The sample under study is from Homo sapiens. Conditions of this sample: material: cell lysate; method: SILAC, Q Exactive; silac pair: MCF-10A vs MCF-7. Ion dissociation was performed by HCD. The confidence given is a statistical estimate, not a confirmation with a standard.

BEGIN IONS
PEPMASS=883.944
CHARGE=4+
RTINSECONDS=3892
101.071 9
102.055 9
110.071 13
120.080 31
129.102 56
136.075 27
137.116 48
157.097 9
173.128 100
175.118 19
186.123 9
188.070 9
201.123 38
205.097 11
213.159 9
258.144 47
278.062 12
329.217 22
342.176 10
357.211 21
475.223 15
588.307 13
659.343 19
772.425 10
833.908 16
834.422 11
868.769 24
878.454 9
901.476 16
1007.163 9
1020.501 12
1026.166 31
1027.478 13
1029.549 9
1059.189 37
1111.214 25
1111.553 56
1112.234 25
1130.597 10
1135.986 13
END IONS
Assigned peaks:
175.118  y1
475.223  y4
588.307  y5
659.343  y6
772.425  y7
901.476  y8
1130.597  y10
1007.163  y26³⁺
1026.166  y27³⁺
1059.189  y28³⁺
1111.214  y30³⁺
201.123  b2
258.144  b3
357.211  b4
173.128  a2
329.217  a4
129.102  internal GV-CO
157.097  internal GV
101.071  Imm-Q
102.055  Imm-E
110.071  Imm-H
120.080  Imm-F
1111.553  y30³⁺ isotope
Best hit: SIGVVGTAEDNRSHSAHFFEFLTKELALGQDR selected as M+1 (confidence 0.90)
Modifications: none; Molecular formula: C155H239N45O50; Calculated mass: 3530.7542 Da; Observed mass: 3531.747 Da (M+1 peak); Order not fixed by the main ion series: S1-I2, T7-L22, T23-K24, G29-D31